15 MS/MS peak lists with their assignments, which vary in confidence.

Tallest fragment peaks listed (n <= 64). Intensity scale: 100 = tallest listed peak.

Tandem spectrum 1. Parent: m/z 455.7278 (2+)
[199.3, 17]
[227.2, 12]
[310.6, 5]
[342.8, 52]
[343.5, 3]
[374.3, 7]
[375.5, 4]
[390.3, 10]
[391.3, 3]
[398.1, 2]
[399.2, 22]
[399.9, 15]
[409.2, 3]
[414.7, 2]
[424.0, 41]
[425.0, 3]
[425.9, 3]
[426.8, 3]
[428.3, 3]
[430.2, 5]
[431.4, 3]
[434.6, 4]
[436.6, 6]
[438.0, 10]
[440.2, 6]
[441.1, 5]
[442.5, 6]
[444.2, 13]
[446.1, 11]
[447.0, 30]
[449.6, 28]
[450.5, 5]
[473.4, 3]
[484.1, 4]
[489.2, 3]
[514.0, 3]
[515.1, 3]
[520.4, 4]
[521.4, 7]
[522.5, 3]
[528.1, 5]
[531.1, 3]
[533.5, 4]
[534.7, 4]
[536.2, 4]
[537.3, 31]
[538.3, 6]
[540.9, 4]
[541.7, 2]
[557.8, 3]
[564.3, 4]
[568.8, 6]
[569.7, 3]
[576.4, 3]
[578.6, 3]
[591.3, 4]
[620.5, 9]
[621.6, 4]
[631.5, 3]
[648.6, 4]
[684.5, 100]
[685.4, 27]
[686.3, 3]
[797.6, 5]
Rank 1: ILM[Oxidation]M[Oxidation]GGTR
Estimated confidence: firm, 99%
Mods: oxidation on M3 and oxidation on M4
Error: -0.2 ppm
Explained intensity: 54%
Bonds covered: 4 of 7
Precursor neutral mass: 909.441 Da
What each peak is:
- 390.3: y4
- 537.3: y5
- 684.5: y6
- 342.8: y6^2+
- 797.6: y7
- 399.2: y7^2+
- 227.2: b2
- 374.3: b3
- 521.4: b4
- 520.4: y5-NH3
- 199.3: a2
- 447.0: p-H2O^2+
- 391.3: y4 M+1
- 522.5: b4 M+1
- 538.3: y5 M+1
- 685.4: y6 M+1

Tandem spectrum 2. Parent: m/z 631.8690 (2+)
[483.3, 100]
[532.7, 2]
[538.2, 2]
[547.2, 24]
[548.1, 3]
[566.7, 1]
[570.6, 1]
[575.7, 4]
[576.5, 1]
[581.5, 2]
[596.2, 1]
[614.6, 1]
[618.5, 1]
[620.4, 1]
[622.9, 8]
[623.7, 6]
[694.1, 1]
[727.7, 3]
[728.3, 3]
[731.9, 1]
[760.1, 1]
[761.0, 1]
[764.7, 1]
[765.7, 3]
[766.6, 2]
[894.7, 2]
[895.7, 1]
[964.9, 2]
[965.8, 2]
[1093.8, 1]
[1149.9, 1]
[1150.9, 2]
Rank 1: LVRYRELWK
Estimated confidence: good, 90%
Mods: none
Error: -4.8 ppm
Explained intensity: 1%
Bonds covered: 1 of 8
Protein match: Uncharacterized protein (SELMODRAFT_415973, D8RXP1)
Precursor neutral mass: 1261.723 Da
What each peak is:
- 532.7: b4

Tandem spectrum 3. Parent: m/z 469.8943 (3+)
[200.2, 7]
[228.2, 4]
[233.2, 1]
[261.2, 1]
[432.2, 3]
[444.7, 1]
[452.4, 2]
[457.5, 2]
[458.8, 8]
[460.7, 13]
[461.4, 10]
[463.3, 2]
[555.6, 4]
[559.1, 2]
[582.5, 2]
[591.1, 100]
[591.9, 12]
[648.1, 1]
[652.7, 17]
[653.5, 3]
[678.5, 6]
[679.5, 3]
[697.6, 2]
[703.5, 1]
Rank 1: NIAM[Oxidation]GYVSTGNHK
Estimated confidence: tentative, 60%
Precursor neutral mass: 1406.661 Da
What each peak is:
- 555.6: y10^2+
- 591.1: y11^2+
- 432.2: y12^3+
- 228.2: b2
- 200.2: a2

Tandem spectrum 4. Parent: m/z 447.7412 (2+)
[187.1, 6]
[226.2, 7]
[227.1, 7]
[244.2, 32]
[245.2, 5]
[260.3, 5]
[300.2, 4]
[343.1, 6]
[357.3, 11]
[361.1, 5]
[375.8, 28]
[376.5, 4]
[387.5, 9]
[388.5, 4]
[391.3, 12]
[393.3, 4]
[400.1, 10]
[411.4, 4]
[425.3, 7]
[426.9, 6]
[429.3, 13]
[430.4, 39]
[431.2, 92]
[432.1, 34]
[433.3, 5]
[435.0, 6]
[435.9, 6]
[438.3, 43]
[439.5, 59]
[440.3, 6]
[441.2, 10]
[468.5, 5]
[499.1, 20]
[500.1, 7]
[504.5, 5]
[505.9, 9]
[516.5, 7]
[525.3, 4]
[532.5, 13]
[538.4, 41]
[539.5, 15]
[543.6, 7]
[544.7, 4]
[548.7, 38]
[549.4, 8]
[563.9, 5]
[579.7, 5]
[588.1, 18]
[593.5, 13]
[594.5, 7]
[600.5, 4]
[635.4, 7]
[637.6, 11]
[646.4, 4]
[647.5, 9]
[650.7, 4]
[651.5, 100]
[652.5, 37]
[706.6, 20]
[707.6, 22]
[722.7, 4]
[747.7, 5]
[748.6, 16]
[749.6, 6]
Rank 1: DQIFMIK
Estimated confidence: good, 90%
Mods: none
Error: -0.3 ppm
Explained intensity: 36%
Bonds covered: 5 of 6
Precursor neutral mass: 893.468 Da
What each peak is:
- 260.3: y2
- 391.3: y3
- 538.4: y4
- 651.5: y5
- 244.2: b2
- 357.3: b3
- 504.5: b4
- 635.4: b5
- 748.6: b6
- 226.2: b2-H2O
- 227.1: b2-NH3
- 438.3: p-H2O^2+
- 539.5: y4 M+1
- 652.5: y5 M+1
- 749.6: b6 M+1

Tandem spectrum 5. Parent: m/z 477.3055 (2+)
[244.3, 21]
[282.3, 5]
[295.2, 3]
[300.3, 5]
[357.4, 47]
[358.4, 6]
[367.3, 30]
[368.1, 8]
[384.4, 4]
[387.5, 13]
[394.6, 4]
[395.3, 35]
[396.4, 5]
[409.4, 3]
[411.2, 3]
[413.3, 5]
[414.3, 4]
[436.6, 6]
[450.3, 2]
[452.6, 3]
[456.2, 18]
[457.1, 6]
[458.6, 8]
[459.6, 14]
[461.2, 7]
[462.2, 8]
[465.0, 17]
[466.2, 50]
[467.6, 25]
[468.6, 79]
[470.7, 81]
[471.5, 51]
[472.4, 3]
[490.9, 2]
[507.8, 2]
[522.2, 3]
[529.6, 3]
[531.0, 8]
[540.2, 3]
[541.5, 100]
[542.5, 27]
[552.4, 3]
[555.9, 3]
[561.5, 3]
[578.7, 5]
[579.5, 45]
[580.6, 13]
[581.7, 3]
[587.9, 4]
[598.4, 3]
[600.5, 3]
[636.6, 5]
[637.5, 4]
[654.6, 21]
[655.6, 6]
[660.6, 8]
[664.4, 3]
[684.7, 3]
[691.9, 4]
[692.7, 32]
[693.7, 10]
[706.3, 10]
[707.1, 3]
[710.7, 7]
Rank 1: EGLIALLPK
Estimated confidence: firm, 99%
Mods: none
Error: +0.8 ppm
Explained intensity: 39%
Bonds covered: 4 of 8
Precursor neutral mass: 952.596 Da
What each peak is:
- 244.3: y2
- 357.4: y3
- 541.5: y5
- 654.6: y6
- 300.3: b3
- 413.3: b4
- 282.3: b3-H2O
- 395.3: b4-H2O
- 468.6: p-H2O^2+
- 358.4: y3 M+1
- 396.4: b4-H2O M+1
- 542.5: y5 M+1
- 655.6: y6 M+1

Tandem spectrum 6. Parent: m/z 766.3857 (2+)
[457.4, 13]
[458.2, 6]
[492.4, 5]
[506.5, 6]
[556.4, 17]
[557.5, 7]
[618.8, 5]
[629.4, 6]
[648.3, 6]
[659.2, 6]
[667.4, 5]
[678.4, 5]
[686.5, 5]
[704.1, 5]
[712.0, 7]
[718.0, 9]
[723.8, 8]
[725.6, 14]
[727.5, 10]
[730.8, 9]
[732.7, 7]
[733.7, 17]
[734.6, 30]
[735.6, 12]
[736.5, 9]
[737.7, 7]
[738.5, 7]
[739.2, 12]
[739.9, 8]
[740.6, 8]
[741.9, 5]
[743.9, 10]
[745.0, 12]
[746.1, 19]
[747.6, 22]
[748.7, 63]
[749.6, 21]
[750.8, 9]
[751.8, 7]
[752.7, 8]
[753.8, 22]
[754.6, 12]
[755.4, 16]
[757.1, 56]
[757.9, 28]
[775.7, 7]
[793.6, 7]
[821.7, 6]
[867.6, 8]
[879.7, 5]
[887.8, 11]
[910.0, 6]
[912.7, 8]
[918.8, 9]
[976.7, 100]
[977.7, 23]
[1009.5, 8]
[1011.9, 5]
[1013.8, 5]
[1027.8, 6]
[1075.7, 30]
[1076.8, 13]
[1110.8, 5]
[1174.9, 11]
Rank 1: M[Oxidation]PLVVPNSSPM[Oxidation]ATR
Estimated confidence: good, 90%
Mods: oxidation on M1 and oxidation on M11
Error: +2.2 ppm
Explained intensity: 34%
Bonds covered: 5 of 13
Protein match: BAHD family acyltransferase, clade I (BAHDa1-2, D8R5V7)
Precursor neutral mass: 1530.757 Da
What each peak is:
- 678.4: y6
- 879.7: y8
- 976.7: y9
- 1075.7: y10
- 1174.9: y11
- 457.4: b4
- 556.4: b5
- 757.1: p-H2O^2+
- 458.2: b4 M+1
- 557.5: b5 M+1
- 977.7: y9 M+1
- 1076.8: y10 M+1

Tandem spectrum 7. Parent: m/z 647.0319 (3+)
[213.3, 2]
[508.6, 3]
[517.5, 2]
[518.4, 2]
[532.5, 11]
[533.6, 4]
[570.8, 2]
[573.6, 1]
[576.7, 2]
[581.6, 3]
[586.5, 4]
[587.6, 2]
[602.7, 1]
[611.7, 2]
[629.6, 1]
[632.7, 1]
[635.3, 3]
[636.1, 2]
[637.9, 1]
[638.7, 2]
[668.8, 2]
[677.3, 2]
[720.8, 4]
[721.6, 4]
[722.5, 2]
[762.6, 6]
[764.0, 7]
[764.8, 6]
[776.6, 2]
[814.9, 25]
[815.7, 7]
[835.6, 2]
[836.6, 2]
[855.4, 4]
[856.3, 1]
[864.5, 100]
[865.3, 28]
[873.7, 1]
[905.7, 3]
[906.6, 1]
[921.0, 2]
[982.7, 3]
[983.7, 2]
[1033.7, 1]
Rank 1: VIVTSSMAAVLIDPNRPR
Estimated confidence: good, 90%
Mods: none
Error: +0.9 ppm
Explained intensity: 49%
Bonds covered: 3 of 17
Protein match: 3-beta hydroxysteroid dehydrogenase/isomerase domain-containing protein (SELMODRAFT_228517, D8S441)
Precursor neutral mass: 1938.074 Da
What each peak is:
- 764.0: y14^2+
- 814.9: y15^2+
- 864.5: y16^2+

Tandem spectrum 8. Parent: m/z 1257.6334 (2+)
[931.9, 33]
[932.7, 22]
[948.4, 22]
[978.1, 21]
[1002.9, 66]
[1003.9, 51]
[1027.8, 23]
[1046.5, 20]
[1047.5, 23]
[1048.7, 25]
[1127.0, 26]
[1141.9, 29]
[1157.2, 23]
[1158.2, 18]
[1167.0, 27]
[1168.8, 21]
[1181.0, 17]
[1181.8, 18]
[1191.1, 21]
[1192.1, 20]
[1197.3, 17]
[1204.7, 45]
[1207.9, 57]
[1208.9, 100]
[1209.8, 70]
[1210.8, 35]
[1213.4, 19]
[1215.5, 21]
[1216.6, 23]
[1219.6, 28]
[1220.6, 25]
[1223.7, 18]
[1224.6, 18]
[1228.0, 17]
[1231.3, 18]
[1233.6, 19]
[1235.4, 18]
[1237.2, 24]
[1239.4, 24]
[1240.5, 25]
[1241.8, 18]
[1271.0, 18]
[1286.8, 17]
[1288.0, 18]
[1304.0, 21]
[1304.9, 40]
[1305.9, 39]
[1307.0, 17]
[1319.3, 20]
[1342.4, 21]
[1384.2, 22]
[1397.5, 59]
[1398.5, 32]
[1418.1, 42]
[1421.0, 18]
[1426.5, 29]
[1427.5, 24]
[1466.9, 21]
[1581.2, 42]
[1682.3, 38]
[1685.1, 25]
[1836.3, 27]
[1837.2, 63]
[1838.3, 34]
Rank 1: FDTQVELTYFENGGILHYVIR
Estimated confidence: good, 90%
Mods: none
Error: -2.7 ppm
Explained intensity: 12%
Bonds covered: 7 of 20
Precursor neutral mass: 2513.252 Da
What each peak is:
- 1027.8: y9
- 1141.9: y10
- 1271.0: y11
- 1418.1: y12
- 1581.2: y13
- 1682.3: y14
- 1127.0: y19^2+

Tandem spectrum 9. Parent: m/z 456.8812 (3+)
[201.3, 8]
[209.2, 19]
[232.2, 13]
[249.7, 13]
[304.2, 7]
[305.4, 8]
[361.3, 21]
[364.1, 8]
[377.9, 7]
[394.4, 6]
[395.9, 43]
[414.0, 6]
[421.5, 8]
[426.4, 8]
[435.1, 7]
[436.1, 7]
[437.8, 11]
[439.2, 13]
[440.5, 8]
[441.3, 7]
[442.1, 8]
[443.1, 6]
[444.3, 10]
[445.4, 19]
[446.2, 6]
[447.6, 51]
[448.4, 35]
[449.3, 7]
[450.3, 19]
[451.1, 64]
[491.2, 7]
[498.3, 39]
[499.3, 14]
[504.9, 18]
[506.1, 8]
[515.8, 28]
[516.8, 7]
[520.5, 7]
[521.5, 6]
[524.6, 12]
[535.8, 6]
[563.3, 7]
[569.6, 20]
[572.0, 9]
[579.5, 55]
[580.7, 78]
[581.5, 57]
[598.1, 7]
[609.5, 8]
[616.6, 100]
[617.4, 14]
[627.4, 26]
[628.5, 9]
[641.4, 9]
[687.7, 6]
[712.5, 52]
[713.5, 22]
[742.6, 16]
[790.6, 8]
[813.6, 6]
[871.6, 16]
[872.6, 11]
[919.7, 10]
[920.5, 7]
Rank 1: HALQEYEHEGR
Estimated confidence: firm, 99%
Mods: none
Error: -0.0 ppm
Explained intensity: 54%
Bonds covered: 9 of 10
Precursor neutral mass: 1367.622 Da
What each peak is:
- 232.2: y2
- 361.3: y3
- 498.3: y4
- 249.7: y4^2+
- 627.4: y5
- 395.9: y6^2+
- 524.6: y8^2+
- 580.7: y9^2+
- 616.6: y10^2+
- 209.2: b2
- 450.3: b4
- 579.5: b5
- 742.6: b6
- 871.6: b7
- 504.9: b8^2+
- 569.6: b9^2+
- 572.0: y9-H2O^2+
- 304.2: b3-H2O
- 451.1: p-H2O^3+
- 499.3: y4 M+1
- 628.5: y5 M+1
- 872.6: b7 M+1

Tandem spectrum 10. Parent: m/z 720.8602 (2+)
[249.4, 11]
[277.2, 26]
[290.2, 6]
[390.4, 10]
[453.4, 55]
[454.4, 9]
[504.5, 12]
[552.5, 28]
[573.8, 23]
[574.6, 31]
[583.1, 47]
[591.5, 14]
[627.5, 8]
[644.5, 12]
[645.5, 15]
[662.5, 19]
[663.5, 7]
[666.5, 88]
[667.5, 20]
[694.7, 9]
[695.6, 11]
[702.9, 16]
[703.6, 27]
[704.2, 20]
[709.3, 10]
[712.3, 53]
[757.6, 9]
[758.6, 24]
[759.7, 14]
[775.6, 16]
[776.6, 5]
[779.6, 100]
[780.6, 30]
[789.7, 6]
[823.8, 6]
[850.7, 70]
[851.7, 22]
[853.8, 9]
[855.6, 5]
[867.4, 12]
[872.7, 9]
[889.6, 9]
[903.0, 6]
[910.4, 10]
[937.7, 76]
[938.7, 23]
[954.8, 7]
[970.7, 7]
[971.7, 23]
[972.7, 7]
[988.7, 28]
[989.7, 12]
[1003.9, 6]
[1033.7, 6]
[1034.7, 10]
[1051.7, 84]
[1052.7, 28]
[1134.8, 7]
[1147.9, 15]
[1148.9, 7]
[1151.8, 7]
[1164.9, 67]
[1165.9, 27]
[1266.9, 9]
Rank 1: FELNSALNVYDR
Estimated confidence: firm, 99%
Mods: none
Error: +0.9 ppm
Explained intensity: 82%
Bonds covered: 10 of 11
Precursor neutral mass: 1439.706 Da
What each peak is:
- 290.2: y2
- 453.4: y3
- 552.5: y4
- 666.5: y5
- 779.6: y6
- 850.7: y7
- 937.7: y8
- 1051.7: y9
- 1164.9: y10
- 583.1: y10^2+
- 277.2: b2
- 390.4: b3
- 504.5: b4
- 591.5: b5
- 662.5: b6
- 775.6: b7
- 889.6: b8
- 988.7: b9
- 1151.8: b10
- 1266.9: b11
- 1033.7: y9-H2O
- 1034.7: y9-NH3
- 644.5: b6-H2O
- 645.5: b6-NH3
- 757.6: b7-H2O
- 758.6: b7-NH3
- 970.7: b9-H2O
- 971.7: b9-NH3
- 1134.8: b10-NH3
- 249.4: a2
- 712.3: p-H2O^2+
- 454.4: y3 M+1
- 663.5: b6 M+1
- 667.5: y5 M+1
- 759.7: b7-NH3 M+1
- 776.6: b7 M+1
- 780.6: y6 M+1
- 851.7: y7 M+1
- 938.7: y8 M+1
- 972.7: b9-NH3 M+1
- 989.7: b9 M+1
- 1052.7: y9 M+1
- 1165.9: y10 M+1

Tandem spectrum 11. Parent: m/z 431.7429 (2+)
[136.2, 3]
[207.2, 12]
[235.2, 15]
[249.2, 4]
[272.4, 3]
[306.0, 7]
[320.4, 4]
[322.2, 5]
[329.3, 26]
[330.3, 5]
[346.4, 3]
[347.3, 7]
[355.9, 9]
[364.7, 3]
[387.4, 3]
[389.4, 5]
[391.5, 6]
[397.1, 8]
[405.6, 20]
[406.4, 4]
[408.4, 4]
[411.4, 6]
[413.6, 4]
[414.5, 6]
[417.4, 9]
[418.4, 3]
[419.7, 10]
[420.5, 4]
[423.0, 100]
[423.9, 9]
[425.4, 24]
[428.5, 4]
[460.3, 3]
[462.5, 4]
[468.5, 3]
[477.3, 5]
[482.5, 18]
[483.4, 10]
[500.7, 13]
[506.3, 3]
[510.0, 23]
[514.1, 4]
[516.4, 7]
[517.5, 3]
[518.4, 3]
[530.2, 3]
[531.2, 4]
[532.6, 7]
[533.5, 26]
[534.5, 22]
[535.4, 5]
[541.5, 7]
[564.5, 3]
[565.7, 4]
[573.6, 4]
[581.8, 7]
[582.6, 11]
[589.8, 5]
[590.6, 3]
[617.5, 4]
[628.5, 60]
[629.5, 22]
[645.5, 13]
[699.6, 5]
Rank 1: YASLVGPR
Estimated confidence: firm, 99%
Mods: none
Error: +0.5 ppm
Explained intensity: 48%
Bonds covered: 5 of 7
Precursor neutral mass: 861.471 Da
What each peak is:
- 272.4: y2
- 329.3: y3
- 541.5: y5
- 628.5: y6
- 699.6: y7
- 235.2: b2
- 322.2: b3
- 534.5: b5
- 411.4: y4-NH3
- 417.4: b4-H2O
- 516.4: b5-H2O
- 207.2: a2
- 423.0: p-H2O^2+
- 418.4: b4-H2O M+1
- 517.5: b5-H2O M+1
- 535.4: b5 M+1
- 629.5: y6 M+1

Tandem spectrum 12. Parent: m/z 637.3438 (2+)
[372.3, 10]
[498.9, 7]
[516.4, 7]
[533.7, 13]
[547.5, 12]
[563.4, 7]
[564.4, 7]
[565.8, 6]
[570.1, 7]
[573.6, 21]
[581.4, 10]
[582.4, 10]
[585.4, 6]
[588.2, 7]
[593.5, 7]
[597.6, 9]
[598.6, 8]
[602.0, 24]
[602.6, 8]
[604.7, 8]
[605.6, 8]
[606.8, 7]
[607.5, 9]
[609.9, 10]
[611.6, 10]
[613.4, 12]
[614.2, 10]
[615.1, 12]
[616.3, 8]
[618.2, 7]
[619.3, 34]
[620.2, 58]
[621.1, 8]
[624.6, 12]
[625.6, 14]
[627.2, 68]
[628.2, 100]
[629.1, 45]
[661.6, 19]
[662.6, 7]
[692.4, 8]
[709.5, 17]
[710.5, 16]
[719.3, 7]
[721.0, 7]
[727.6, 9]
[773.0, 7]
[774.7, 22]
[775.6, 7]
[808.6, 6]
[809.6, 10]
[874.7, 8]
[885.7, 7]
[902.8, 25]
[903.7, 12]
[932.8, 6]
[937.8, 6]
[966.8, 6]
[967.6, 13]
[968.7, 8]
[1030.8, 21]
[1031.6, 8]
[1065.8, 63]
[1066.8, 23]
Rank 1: AHYQLNFRPK
Estimated confidence: firm, 99%
Mods: none
Error: +0.2 ppm
Explained intensity: 43%
Bonds covered: 8 of 9
Precursor neutral mass: 1272.673 Da
What each peak is:
- 547.5: y4
- 661.6: y5
- 774.7: y6
- 902.8: y7
- 1065.8: y8
- 533.7: y8^2+
- 602.0: y9^2+
- 372.3: b3
- 613.4: b5
- 727.6: b6
- 874.7: b7
- 1030.8: b8
- 885.7: y7-NH3
- 709.5: b6-H2O
- 628.2: p-H2O^2+
- 662.6: y5 M+1
- 775.6: y6 M+1
- 903.7: y7 M+1
- 1031.6: b8 M+1
- 1066.8: y8 M+1

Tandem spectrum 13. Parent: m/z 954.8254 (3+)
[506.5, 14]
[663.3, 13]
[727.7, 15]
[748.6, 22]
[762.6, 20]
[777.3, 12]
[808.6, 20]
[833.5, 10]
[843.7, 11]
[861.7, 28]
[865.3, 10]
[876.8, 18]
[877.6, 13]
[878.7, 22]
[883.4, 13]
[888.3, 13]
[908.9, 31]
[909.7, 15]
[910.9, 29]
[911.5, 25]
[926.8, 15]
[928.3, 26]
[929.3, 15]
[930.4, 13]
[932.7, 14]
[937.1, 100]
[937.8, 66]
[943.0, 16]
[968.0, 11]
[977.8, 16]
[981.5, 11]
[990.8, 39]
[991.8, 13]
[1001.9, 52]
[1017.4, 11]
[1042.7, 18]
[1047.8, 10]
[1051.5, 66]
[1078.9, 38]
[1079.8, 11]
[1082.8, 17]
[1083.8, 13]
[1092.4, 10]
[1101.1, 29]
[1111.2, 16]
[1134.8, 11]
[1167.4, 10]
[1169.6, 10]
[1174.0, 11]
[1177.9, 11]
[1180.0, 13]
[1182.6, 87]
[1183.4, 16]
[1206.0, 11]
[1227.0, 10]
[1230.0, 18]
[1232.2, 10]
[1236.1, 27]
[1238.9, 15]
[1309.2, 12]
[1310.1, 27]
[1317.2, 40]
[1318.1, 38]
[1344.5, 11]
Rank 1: GSEIIYVVEGSLYAGFVTTQNQLFAR
Estimated confidence: firm, 99%
Mods: none
Error: -2.0 ppm
Explained intensity: 51%
Bonds covered: 16 of 25
Precursor neutral mass: 2861.454 Da
What each peak is:
- 506.5: y4
- 748.6: y6
- 876.8: y7
- 977.8: y8
- 1078.9: y9
- 1177.9: y10
- 808.6: y14^2+
- 865.3: y15^2+
- 908.9: y16^2+
- 937.1: y17^2+
- 1001.9: y18^2+
- 1051.5: y19^2+
- 1101.1: y20^2+
- 1182.6: y21^2+
- 1238.9: y22^2+
- 762.6: b7
- 861.7: b8
- 990.8: b9
- 1047.8: b10
- 1134.8: b11
- 1236.1: b23^2+
- 1227.0: b23-H2O^2+
- 843.7: b8-H2O or b16^2+
- 991.8: b9 M+1
- 1079.8: y9 M+1

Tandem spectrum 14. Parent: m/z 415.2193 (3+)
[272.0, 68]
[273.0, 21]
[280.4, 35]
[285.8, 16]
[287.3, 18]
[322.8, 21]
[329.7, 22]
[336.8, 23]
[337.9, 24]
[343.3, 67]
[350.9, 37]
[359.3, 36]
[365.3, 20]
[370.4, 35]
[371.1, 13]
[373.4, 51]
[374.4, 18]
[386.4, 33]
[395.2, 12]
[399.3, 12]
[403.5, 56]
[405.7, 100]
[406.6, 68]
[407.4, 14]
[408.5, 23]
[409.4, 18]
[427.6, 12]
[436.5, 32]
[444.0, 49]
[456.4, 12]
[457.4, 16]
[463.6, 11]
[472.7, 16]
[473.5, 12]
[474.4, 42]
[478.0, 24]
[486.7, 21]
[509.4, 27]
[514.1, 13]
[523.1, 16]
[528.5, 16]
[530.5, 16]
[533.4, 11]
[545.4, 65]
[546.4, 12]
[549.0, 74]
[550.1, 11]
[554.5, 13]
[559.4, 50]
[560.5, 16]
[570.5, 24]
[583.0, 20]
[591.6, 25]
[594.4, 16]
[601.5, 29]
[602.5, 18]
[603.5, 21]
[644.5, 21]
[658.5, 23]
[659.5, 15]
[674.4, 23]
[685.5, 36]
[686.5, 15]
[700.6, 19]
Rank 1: AKQELDWTPR
Estimated confidence: firm, 99%
Mods: none
Error: +0.3 ppm
Explained intensity: 25%
Bonds covered: 5 of 9
Precursor neutral mass: 1242.636 Da
What each peak is:
- 373.4: y3
- 559.4: y4
- 280.4: y4^2+
- 674.4: y5
- 337.9: y5^2+
- 523.1: y8^2+
- 457.4: b4
- 570.5: b5
- 285.8: b5^2+
- 685.5: b6
- 343.3: b6^2+
- 436.5: b7^2+
- 374.4: y3 M+1
- 560.5: y4 M+1
- 686.5: b6 M+1

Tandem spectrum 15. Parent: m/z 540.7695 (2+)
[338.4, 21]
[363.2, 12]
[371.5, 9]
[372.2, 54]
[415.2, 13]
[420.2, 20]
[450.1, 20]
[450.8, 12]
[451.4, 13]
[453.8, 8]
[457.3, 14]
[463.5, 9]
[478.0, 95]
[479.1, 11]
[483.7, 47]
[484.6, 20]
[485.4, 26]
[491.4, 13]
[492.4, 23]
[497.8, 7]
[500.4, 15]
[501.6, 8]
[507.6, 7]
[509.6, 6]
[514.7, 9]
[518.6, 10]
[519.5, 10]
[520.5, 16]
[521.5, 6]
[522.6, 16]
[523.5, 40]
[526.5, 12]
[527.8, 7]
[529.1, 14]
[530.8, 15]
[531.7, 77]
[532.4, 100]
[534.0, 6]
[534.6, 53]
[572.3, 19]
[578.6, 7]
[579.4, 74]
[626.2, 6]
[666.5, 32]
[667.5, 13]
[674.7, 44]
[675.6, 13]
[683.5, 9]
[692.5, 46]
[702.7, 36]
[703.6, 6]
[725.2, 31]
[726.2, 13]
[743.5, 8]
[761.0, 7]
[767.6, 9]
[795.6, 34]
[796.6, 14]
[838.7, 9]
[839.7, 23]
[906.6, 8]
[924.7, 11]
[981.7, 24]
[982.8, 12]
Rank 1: VGEEQSLYR
Estimated confidence: firm, 99%
Mods: none
Error: -0.3 ppm
Explained intensity: 23%
Bonds covered: 7 of 8
Precursor neutral mass: 1079.524 Da
What each peak is:
- 338.4: y2
- 451.4: y3
- 666.5: y5
- 795.6: y6
- 924.7: y7
- 981.7: y8
- 491.4: y8^2+
- 415.2: b4
- 743.5: b7
- 906.6: b8
- 520.5: y4-H2O
- 526.5: b5-NH3
- 531.7: p-H2O^2+
- 667.5: y5 M+1
- 796.6: y6 M+1
- 982.8: y8 M+1

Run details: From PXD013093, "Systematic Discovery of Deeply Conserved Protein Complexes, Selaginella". Sample from Selaginella moellendorffii. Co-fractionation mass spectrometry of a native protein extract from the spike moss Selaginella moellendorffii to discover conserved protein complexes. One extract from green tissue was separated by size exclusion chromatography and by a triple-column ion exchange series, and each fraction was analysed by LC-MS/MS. Enzymatic digestion was performed using trypsin. The instrument in this experiment was Orbitrap Fusion Lumos. Fragment masses are of low resolution, good to about 0.5 m/z.